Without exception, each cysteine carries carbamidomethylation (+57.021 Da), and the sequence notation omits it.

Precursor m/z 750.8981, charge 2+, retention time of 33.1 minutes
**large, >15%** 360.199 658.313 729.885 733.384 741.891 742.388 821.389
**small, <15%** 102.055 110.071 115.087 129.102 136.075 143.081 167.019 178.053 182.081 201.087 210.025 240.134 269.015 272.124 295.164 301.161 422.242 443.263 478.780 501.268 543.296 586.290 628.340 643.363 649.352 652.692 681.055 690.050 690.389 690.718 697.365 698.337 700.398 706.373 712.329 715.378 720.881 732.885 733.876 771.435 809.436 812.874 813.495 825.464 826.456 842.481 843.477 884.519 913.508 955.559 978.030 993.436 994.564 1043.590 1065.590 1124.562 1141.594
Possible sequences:
1. SGREIDVRIDRNA, probability 75%
2. SGREIDVRLDRNA, probability 25%
These differ only by I and L, which have the same mass.
Neutral mass: 1499.782 Da
Ion assignments for the leading candidate:
742.388: prec-NH3 2+
741.891: prec-H2O 2+
658.313: b6
360.199: y3
843.477: y7
1141.594: b10
706.373: b12 2+
825.464: y7-H2O
649.352: b11 2+
826.456: y7-NH3
697.365: b12-H2O 2+
301.161: b3
102.055: immonium E
422.242: y7 2+
1124.562: b10-NH3

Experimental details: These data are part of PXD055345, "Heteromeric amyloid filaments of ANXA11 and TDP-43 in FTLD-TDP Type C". The sample was sourced from Homo sapiens. Sample conditions: material: prefrontal cortex, sarkosyl-insoluble filament extract; clinical group: FTLD-TDP type C; extract: sarkosyl-insoluble, chymotrypsin digest; fraction: 1. Proteolysis: chymotrypsin. These are HCD spectra acquired on Q Exactive Plus.